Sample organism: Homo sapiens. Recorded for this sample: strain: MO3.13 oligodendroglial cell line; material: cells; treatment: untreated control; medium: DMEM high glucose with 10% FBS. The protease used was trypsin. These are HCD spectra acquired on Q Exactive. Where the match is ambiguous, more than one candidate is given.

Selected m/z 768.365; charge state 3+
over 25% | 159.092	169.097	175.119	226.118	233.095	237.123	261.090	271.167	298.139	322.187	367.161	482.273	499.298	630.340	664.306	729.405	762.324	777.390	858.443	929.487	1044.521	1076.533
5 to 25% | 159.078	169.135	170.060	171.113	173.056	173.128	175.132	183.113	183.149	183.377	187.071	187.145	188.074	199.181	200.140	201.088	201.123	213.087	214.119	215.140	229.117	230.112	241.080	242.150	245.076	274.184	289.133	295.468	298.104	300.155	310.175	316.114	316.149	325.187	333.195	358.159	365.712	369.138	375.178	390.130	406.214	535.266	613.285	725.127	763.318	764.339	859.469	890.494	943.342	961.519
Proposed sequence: ALGC[+57.0215]C[+57.0215]SLPAESLDAEVMPQVR, 0.99
Chemical formula: C95H159N27O33S3
Intensity explained: 40%
Bond coverage: 10 of 20
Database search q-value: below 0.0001
Organism: Homo sapiens
Fragment assignments: {"y1": 175.119, "y2": 274.184, "y4": 499.298, "y5": 630.340, "y6": 729.405, "y7": 858.443, "y8": 929.487, "y9": 1044.521, "b3": 242.150, "b7": 762.324, "y4-17": 482.273, "internal DAE-18": 298.104, "internal PAE": 298.139, "internal LDA": 300.155, "internal DAE": 316.114, "internal SLD": 316.149, "internal PQV": 325.187, "internal PAESLD": 613.285}